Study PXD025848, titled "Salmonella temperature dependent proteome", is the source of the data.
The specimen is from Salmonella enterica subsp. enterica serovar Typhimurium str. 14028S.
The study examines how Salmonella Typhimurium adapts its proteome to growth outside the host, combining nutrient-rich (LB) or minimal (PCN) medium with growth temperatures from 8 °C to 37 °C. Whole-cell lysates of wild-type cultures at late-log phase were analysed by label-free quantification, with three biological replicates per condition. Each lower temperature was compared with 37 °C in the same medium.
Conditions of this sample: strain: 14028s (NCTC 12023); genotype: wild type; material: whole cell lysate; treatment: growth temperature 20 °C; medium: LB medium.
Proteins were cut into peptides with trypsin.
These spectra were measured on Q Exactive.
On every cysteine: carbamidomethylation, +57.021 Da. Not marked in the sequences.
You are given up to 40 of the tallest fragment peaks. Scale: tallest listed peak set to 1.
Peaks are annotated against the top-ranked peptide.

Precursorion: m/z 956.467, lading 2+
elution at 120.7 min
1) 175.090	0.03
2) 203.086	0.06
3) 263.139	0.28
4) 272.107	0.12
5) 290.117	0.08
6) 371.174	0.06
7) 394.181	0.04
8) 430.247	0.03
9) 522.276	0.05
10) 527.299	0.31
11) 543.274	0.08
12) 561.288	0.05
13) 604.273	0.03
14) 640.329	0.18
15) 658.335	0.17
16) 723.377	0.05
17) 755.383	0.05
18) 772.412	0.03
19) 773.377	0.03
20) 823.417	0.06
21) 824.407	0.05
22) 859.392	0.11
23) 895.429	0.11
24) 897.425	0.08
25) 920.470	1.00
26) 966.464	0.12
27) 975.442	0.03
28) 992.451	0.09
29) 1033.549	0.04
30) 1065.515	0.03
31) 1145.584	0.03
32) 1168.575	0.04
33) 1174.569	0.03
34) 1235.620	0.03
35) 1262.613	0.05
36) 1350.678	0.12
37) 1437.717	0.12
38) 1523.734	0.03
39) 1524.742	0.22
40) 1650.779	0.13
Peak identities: 175.090 [a2] | 203.086 [b2] | 263.139 [y2] | 272.107 [b3-18] | 290.117 [b3] | 371.174 [b4-18] | 394.181 [y3] | 430.247 [internal-PGFK] | 522.276 [y4] | 527.299 [internal-PPGFK] | 561.288 [internal-PGFKM] | 658.335 [internal-PPGFKM] | 823.417 [y7] | 920.470 [y8] | 992.451 [b10] | 1033.549 [y9] | 1523.734 [y14]
Putative peptide: MASVSSGMQLPPGFKMPF 99%
Modified residues: none | Molecular formula: C86H134N20O23S3 | Explained intensity: 59% | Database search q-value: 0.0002 | Precursor neutral mass: 1910.919 Da | Order not shown by the fragments: M1-A2, S5-Q9, P12-F14, P17-F18